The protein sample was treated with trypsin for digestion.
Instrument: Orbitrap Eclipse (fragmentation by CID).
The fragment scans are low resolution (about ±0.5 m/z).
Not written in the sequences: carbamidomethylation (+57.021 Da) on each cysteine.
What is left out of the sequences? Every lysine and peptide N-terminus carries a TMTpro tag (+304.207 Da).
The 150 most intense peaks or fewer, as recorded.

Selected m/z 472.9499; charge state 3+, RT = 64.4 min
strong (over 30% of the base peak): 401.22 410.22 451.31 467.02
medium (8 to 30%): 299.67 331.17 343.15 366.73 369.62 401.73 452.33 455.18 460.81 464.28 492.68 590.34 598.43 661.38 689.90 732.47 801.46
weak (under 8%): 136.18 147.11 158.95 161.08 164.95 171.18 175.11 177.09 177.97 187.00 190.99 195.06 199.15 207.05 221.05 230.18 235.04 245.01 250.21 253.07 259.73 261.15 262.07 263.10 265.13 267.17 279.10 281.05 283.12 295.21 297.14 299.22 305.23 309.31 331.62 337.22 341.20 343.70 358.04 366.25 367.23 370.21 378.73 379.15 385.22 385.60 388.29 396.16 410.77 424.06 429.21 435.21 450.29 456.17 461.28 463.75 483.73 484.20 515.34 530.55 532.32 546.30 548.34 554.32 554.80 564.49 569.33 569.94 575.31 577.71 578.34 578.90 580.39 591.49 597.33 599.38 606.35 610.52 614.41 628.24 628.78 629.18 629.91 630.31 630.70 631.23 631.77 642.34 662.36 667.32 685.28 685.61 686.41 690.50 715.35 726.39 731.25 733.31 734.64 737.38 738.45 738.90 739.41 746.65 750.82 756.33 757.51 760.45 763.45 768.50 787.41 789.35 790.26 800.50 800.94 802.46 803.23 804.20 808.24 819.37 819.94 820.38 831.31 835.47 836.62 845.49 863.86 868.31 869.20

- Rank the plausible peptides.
  1) ADVAASFK - firm, 99%

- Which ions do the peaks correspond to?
  y2++ at 299.67, b4++ at 331.17, y3++ at 343.15, b5++ at 366.73, y4++ at 378.73, b6-H2O++ at 401.22, b6++ at 410.22, y1+ at 451.31, y1+ isotope at 452.33, y6++ at 464.28, parent-H2O+++ at 467.02, b7++ at 483.73, b3+ at 590.34, b3+ isotope at 591.49, y2+ at 598.43, y2+ isotope at 599.38, b4+ at 661.38, b4+ isotope at 662.36, b5+ at 732.47, b5+ isotope at 733.31, y4-H2O+ at 738.45, b6-H2O+ at 801.46, b6-H2O+ isotope at 802.46, b6+ at 819.37

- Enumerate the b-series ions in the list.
  b3, b4, b5, b6 and b7.

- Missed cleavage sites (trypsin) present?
  None were missed.

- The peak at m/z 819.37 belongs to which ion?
  That peak, m/z 819.37, is b6+: the first 6 residues (ADVAAS), charge 1+.